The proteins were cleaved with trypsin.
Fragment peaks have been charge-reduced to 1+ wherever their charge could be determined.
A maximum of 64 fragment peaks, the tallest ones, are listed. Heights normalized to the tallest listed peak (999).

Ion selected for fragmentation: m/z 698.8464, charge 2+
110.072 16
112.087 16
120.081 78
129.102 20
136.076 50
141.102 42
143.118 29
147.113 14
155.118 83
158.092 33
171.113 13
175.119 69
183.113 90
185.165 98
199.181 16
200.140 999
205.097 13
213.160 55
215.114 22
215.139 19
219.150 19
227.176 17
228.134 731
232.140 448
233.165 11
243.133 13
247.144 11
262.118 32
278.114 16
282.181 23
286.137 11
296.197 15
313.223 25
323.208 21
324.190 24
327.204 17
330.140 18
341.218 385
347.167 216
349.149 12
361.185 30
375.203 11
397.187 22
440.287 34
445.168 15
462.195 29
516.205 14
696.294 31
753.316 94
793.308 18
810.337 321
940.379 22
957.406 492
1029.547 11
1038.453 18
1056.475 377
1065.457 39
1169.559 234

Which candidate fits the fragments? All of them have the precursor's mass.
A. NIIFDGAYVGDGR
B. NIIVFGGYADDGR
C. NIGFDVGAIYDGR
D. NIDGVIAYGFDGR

It is B, NIIVFGGYADDGR. Match counts for b and y ions: 7 for A, 13 for B, 5 for C and 5 for D.

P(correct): 0.99
Identified fragments: y(1) at 175.119 | y(2) at 232.140 | y(3) at 347.167 | y(4) at 462.195 | y(6) at 696.294 | y(7) at 753.316 | y(8) at 810.337 | y(9) at 957.406 | y(10) at 1056.475 | y(11) at 1169.559 | b(2) at 228.134 | b(3) at 341.218 | b(4) at 440.287 | y(1)-17 at 158.092 | y(2)-17 at 215.114 | y(3)-17 at 330.140 | y(4)-17 at 445.168 | y(5)-17 at 516.205 | y(8)-17 at 793.308 | y(9)-17 at 940.379 | b(3)-18 at 323.208 | b(3)-17 at 324.190 | a(2) at 200.140 | a(3) at 313.223 | IV-28 internal at 185.165 | II-28 internal at 199.181 | FG internal at 205.097 | IV internal at 213.160 | VF-28 internal at 219.150 | II internal at 227.176 | VF internal at 247.144 | FGG internal at 262.118 | GGY internal at 278.114 | GGYA internal at 349.149 | VFGG internal at 361.185 | imm(R-17) at 112.087 | imm(F) at 120.081 | imm(Y) at 136.076